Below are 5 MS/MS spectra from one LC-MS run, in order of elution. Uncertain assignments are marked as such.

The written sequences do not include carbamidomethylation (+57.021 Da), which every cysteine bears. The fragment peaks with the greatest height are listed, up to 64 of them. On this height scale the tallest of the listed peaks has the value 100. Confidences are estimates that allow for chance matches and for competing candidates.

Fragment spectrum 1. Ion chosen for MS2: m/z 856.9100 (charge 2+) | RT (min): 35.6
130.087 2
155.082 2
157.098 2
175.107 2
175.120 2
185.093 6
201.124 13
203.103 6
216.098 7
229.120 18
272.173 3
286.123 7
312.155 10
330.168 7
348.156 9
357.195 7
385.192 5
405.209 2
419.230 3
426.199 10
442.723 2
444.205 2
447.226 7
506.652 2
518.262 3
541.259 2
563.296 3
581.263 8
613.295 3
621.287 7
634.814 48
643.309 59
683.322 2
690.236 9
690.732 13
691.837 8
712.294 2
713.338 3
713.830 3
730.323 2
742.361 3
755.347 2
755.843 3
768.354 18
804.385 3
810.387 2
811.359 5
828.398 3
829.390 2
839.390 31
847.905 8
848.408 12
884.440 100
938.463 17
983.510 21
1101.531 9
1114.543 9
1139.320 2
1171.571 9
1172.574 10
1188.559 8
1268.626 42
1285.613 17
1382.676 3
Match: DLTNPGMVPSHGFSPR as its M+1 isotope
Reliability: 90%
Modifications: none
Formula: C74H114N22O23S
Calculated mass: 1710.8148 Da
Backbone bonds with an ion: 10 of 15
From protein: Integral membrane protein GPR137B (GPR137B, O60478)
Stretches of unproven order: D1-L2, P9-H11, G12-S14
Assigned peaks:
int PG	155.08
int PS-CO	157.10
y1	175.12
int PS	185.09
a2	201.12
int TN	216.10
b2	229.12
y2	272.17
int PGM	286.12
b3-H2O	312.16
b3	330.17
int PGMV	385.19
b4-H2O	426.20
y8++	442.72
b4	444.21
b5	541.26
y5	563.30
b6-NH3	581.26
y12++	634.81
y6-NH3	683.32
y13++	691.84
b7-NH3	712.29
y14++	742.36
b8-H2O	810.39
b8-NH3	811.36
b8	828.40
parent-NH3++	847.91
parent-NH3++ 13C	848.41
y8	884.44
y9	983.51
y10	1114.54
y11	1171.57
y11 13C	1172.57
b12-H2O	1188.56
y12	1268.63
y13	1382.68

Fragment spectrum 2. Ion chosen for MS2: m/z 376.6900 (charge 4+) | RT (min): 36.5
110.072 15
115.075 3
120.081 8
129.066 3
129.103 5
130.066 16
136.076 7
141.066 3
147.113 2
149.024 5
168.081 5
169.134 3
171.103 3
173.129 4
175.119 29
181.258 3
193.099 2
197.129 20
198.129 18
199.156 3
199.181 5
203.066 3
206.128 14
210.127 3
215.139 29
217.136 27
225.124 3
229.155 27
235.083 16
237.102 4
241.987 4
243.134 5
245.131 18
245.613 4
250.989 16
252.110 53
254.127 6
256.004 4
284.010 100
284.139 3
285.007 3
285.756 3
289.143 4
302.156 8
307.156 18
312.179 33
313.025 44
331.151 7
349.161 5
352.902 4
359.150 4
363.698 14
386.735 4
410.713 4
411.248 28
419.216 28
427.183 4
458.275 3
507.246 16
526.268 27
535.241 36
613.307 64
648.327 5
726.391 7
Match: NHPWLELSDVHR as its M+1 isotope
Reliability: 90%
Modifications: none
Formula: C67H99N21O19
Calculated mass: 1501.7426 Da
Backbone bonds with an ion: 9 of 11
From protein: Polymerase delta-interacting protein 2 (POLDIP2, Q9Y2S7)
Stretches of unproven order: N1-H2, S8-D9
Assigned peaks:
immonium H	110.07
y1	175.12
int SD	203.07
y3++	206.13
int LE-CO	215.14
int LE-H2O	225.12
b2-NH3	235.08
int LE	243.13
b2	252.11
int PW	284.14
y5++	307.16
y2	312.18
b3-H2O	331.15
b3	349.16
y6++	363.70
y3	411.25
y7-H2O++	419.22
a4	507.25
int PWLE	526.27
b4	535.24
y5	613.31
b5	648.33
y6	726.39

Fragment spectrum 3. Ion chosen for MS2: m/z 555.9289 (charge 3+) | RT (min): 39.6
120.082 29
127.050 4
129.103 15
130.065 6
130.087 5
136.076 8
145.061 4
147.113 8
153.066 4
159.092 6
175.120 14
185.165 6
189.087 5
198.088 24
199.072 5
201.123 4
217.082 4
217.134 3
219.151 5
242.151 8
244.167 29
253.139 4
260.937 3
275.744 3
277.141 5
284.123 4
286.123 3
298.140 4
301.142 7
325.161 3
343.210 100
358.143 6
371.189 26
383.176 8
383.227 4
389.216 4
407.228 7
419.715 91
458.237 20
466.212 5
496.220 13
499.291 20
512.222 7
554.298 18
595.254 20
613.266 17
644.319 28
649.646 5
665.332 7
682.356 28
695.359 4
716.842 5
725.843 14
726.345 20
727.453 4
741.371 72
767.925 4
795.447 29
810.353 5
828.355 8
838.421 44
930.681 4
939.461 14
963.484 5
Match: GSAPGPMETPPWDPAR
Reliability: 99%
Modifications: none
Formula: C73H108N20O23S
Calculated mass: 1664.7617 Da
Backbone bonds with an ion: 8 of 15
From protein: Integral membrane protein GPR137B (GPR137B, O60478)
Stretches of unproven order: G1-S2, P4-T9, P14-A15
Assigned peaks:
b2-H2O	127.05
b2	145.06
immonium W	159.09
y1	175.12
b3-H2O	198.09
int DPA	284.12
int GPM	286.12
y3	343.21
int PME	358.14
y6++	371.19
int PGPM	383.18
y7++	419.72
y4	458.24
int PPWD	496.22
int PGPME	512.22
int PGPMET	613.27
y5	644.32
y13-H2O++	716.84
y13++	725.84
y13++ 13C	726.35
y6	741.37
b9-H2O	810.35
b9	828.36
y7	838.42

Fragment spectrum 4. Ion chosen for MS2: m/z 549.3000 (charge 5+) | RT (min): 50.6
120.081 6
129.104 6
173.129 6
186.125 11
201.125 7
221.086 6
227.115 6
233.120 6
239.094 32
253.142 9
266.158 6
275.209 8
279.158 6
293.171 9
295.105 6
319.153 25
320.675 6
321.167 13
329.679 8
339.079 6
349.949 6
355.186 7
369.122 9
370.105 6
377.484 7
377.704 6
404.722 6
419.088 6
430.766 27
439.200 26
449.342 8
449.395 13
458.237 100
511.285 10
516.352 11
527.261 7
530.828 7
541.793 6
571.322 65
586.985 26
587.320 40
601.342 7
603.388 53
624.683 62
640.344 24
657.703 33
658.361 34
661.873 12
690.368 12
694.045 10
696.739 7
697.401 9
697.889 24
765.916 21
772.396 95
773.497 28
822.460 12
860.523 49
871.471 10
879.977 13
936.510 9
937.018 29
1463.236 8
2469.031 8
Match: SRVDLSNVLDLHAFDSLSGISLQKK
Reliability: 99%
Modifications: none
Formula: C120H200N34O39
Calculated mass: 2741.4712 Da
Backbone bonds with an ion: 16 of 24
Stretches of unproven order: S1-D4, F14-D15, S16-L17, G19-I20, L22-Q23
Assigned peaks:
immonium F	120.08
y1-H2O	129.10
int LS-CO	173.13
int LS	201.13
b2-NH3	227.12
y2	275.21
b6-H2O++	320.68
b6-NH3++	321.17
b6++	329.68
y8++	430.77
b4	458.24
y4	516.35
y10++	530.83
b5	571.32
y16+++	586.99
y16+++ 13C	587.32
y5	603.39
y17+++	624.68
b6-H2O	640.34
y18+++	657.70
b6	658.36
y12++	661.87
y13++	697.40
y14++	765.92
b7	772.40
y7	773.50
y15++	822.46
y8	860.52
b8	871.47
y16++	879.98
y17++	936.51

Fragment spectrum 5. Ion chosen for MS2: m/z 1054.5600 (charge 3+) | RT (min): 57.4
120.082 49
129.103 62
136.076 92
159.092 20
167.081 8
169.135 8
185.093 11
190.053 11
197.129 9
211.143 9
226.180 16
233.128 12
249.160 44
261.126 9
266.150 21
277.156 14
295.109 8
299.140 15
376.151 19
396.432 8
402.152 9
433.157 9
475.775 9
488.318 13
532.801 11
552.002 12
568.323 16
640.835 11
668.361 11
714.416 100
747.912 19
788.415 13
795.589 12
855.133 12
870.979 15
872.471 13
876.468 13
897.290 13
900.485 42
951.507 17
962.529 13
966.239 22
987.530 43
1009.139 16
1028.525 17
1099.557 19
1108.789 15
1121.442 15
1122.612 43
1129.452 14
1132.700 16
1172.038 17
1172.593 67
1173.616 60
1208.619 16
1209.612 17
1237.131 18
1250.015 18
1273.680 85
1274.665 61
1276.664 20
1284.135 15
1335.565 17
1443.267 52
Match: YLPSVIAGAAFHLALYTVTGQ(+0.98)SWPESLIR
Reliability: 55%
Also possible: YLPSVIAGAAFHLALYTVTGQSWPESLIR as its M+1 isotope (35%)
Deamidation and a 13C precursor both add about 1 Da.
From protein: Cyclin-A2 (CCNA2, P20248)
Assigned peaks for the leading candidate:
immonium F	120.08
immonium Y	136.08
immonium W	159.09
a2	249.16
b2	277.16
y4	488.32
y6	714.42
b9	872.47
y7	900.49
y8	987.53
y9-NH3	1099.56
y21-NH3++	1172.59
y22++	1209.61
y27++	1443.27

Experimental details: The specimen is from Homo sapiens. Digestion enzyme: trypsin. Fragment ions were generated by HCD.